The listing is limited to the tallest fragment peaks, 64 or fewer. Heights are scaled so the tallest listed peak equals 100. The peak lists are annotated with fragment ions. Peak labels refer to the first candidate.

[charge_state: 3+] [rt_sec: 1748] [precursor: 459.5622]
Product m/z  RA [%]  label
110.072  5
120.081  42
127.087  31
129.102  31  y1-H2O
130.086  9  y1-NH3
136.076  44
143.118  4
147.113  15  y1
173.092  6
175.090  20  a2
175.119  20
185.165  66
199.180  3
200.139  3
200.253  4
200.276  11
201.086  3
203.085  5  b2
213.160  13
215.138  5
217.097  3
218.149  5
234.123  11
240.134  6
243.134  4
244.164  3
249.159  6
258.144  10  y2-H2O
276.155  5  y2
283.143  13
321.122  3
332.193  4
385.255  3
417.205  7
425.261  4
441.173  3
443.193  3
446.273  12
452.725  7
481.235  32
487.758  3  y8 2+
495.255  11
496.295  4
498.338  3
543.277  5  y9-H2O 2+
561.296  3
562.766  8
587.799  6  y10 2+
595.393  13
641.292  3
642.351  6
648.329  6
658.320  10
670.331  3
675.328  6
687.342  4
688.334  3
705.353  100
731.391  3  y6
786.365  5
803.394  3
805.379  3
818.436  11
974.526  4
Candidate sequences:
  AMAEDKDNLIEK	highly likely
Modified residues: none
Elemental formula: C57H97N15O22S
Share of listed intensity explained: 16%
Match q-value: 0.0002
Protein: Sterol carrier protein 2 (GEV33_005978, A0A8J6HNJ2)
Location: 1688-1699
Taxon: Tenebrio molitor
Order taken from the database: A1-M2, A3-E4, D5-K6, D7-I10

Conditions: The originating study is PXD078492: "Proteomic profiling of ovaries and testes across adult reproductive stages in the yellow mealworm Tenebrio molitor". Sample species: Tenebrio molitor. Gonad proteins digested to peptides; EASY-nLC 1200 with C18 trap and 15 cm analytical column, 120-min gradient, Q Exactive HF, data-dependent acquisition. Sample conditions: material: ovary; time: 1 days post-eclosion. Digestion of the proteins employed trypsin. Peptides were fragmented with HCD and the spectra were recorded on Q Exactive HF.